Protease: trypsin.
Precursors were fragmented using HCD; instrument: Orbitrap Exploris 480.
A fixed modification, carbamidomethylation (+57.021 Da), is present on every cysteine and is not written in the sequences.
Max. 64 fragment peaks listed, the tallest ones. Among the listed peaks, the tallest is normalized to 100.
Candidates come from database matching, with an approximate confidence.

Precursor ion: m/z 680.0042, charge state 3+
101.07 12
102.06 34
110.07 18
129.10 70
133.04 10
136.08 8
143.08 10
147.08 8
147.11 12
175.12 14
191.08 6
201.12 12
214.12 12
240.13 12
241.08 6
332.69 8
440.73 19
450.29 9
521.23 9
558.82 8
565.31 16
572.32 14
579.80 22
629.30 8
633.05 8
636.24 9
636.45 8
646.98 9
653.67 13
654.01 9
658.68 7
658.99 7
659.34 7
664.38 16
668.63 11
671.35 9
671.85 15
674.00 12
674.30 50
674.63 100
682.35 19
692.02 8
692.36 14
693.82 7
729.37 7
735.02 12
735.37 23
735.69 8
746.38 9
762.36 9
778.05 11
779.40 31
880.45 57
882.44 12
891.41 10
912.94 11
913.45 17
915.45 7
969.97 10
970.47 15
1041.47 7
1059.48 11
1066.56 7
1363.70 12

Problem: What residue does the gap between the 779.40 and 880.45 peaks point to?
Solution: The gap is 101.05, which matches threonine (T), residue mass 101.05.

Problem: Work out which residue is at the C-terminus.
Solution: That is arginine (R).

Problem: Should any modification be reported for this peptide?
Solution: Yes. Present: oxidation on M4.

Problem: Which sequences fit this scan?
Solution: VNDM[+15.9949]AKPEASVTDVDFKR
ID confidence: confident

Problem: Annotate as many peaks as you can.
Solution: Imm-E 102.06; y1 175.12; b2 214.12; y5(2+) 332.69; y7(2+) 440.73; y3 450.29; b10-H2O(2+) 521.23; y4 565.31; y17(3+) 646.98; prec-CH4SO(3+) 658.68; y5 664.38; prec-H2O(3+) 674.00; y12(2+) 682.35; y6 779.40; y7 880.45; y16(2+) 912.94; y16(2+)+i 913.45; y17(2+) 969.97; y17(2+)+i 970.47; b10-H2O 1041.47; b10 1059.48; y9 1066.56; y12 1363.70